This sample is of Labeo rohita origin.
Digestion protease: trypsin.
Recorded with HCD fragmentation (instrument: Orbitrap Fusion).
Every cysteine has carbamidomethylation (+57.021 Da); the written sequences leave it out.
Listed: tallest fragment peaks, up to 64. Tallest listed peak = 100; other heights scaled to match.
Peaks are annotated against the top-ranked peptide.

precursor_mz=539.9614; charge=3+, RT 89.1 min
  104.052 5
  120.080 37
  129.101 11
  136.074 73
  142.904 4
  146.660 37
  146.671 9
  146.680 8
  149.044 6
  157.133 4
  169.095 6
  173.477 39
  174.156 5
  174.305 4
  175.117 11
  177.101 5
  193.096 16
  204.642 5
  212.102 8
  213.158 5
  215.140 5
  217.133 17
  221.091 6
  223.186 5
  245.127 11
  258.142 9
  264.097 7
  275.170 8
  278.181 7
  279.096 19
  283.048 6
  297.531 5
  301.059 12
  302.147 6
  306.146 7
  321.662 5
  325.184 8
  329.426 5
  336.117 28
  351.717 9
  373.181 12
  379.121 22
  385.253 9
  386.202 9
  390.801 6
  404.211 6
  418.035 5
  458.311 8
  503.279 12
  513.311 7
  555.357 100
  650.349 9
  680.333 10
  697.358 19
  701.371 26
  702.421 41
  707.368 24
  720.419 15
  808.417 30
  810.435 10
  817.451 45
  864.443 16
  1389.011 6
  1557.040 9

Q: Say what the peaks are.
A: 120.080 is F immonium; 129.101 is y1-H2O; 212.102 is b2; 258.142 is y2-NH3; 275.170 is y2; 302.147 is internal-PFG; 306.146 is internal-TGF; 325.184 is b3; 373.181 is internal-PFGA; 386.202 is y3-H2O; 404.211 is y3; 503.279 is y4; 650.349 is y5; 680.333 is b7-NH3; 697.358 is b7; 707.368 is y6; 808.417 is y7

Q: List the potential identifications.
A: NPLPFGAITGFVEQK
Match confidence: confident
Other contenders: none close

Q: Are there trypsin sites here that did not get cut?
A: The peptide contains none.